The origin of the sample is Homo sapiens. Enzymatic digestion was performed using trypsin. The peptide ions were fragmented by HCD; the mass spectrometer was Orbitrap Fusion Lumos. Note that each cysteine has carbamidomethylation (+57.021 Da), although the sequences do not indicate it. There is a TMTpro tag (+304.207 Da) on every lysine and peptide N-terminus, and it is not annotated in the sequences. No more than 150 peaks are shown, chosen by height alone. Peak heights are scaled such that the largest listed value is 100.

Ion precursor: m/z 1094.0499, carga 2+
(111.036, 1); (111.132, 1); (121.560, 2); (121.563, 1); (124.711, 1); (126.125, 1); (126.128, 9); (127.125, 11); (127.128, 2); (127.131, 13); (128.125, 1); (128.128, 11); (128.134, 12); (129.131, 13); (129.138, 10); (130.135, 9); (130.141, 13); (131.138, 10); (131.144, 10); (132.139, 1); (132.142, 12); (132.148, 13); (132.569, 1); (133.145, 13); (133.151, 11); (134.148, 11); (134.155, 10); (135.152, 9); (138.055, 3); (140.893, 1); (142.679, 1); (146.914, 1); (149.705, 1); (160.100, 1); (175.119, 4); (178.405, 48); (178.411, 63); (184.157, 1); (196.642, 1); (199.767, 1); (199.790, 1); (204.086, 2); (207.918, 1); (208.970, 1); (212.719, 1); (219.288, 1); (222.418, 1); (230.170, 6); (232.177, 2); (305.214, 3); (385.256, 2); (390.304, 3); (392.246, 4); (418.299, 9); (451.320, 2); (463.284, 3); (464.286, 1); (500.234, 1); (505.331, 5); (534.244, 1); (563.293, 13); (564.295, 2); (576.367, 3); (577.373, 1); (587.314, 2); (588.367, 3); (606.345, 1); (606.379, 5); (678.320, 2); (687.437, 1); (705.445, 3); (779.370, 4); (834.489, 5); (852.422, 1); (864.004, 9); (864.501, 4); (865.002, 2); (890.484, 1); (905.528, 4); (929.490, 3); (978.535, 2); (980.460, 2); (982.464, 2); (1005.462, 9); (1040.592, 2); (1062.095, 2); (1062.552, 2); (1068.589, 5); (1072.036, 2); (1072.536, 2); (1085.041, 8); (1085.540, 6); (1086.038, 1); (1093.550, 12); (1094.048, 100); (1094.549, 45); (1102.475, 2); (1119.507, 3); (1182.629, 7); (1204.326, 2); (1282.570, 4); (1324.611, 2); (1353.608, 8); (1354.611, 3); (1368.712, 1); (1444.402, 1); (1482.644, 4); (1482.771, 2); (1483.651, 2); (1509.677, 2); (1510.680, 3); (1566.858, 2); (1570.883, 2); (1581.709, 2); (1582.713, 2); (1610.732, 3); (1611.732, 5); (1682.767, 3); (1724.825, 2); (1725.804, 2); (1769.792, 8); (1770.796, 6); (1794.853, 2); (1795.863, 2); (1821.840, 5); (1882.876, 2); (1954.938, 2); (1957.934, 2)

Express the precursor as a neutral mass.
2186.085 Da, calculated as (m/z − 1.00728) × 2.

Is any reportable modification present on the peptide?
No, there is none to report.

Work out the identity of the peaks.
y1+ at 175.119, y4+ at 563.293, y5+ at 678.320, y6+ at 779.370, y8+ at 1005.462, y9+ at 1119.507, y10+ at 1282.570, y11+ at 1353.608, y12+ at 1482.644, y13+ at 1581.709, y14+ at 1682.767, y15+ at 1769.792, b1+ at 418.299, b2+ at 505.331, b3+ at 606.379, b4+ at 705.445, b5+ at 834.489, b6+ at 905.528, b7+ at 1068.589, b8+ at 1182.629, y9-NH3+ at 1102.475, b3-H2O+ at 588.367, b4-H2O+ at 687.437, a1+ at 390.304, a7+ at 1040.592, parent-H2O++ at 1085.041, parent++ at 1094.048, cleaved tag at 305.214, reporter at 126.125, reporter at 126.128, reporter at 127.125, reporter at 127.128, reporter at 127.131, reporter at 128.125, reporter at 128.128, reporter at 128.134, reporter at 129.131, reporter at 129.138, reporter at 130.135, reporter at 130.141, reporter at 131.138, reporter at 131.144, reporter at 132.139, reporter at 132.142, reporter at 132.148, reporter at 133.145, reporter at 133.151, reporter at 134.148, reporter at 134.155, reporter at 135.152, y4+ 13C at 564.295, parent-H2O++ 13C at 1085.540, parent-H2O++ 13C2 at 1086.038, parent++ 13C at 1094.549, y11+ 13C at 1354.611, y12+ 13C at 1483.651, y13+ 13C at 1582.713, y15+ 13C at 1770.796

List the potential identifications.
{"LSTVEAYNPETDTWTR": "99%"}